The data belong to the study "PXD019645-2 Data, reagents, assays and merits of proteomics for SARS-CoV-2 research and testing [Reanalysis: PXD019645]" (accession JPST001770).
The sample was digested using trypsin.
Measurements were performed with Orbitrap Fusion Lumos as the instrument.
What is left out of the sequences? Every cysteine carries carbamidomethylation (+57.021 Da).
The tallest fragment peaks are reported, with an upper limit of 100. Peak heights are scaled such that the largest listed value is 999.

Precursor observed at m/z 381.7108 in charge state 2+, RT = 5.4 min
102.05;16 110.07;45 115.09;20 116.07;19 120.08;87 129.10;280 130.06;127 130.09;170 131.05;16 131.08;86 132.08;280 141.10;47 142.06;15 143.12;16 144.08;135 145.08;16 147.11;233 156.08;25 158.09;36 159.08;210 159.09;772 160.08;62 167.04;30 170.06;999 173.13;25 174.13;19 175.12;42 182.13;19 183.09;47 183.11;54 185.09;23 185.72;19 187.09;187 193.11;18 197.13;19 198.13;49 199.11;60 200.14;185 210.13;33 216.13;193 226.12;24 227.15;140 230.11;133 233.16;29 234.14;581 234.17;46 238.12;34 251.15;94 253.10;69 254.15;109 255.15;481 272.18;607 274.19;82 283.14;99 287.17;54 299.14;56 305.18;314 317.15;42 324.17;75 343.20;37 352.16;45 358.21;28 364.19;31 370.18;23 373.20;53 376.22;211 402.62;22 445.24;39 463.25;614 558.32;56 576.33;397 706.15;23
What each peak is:
imm W: 159.09
y5+: 463.25
a2+: 272.18
y2+: 234.14
y6+: 576.33
y3+: 305.18
y1-H2O+: 129.10
y1+: 147.11
y4+: 376.22
int SA: 159.08
y2-H2O+: 216.13
y1-NH3+: 130.09
int SAA: 230.11
int SA-CO: 131.08
y6-H2O+: 558.32
y3-H2O+: 287.17
precursor-NH3++: 373.20
int SAAS: 317.15
y5-H2O+: 445.24
int ISAA: 343.20
y4-H2O+: 358.21
Peptide call: WISAASK
Match confidence: confident, 99%
Modifications: none
Theoretical neutral mass: 761.4072 Da
Share of listed intensity explained: 54%
Residues the ladder does not order: none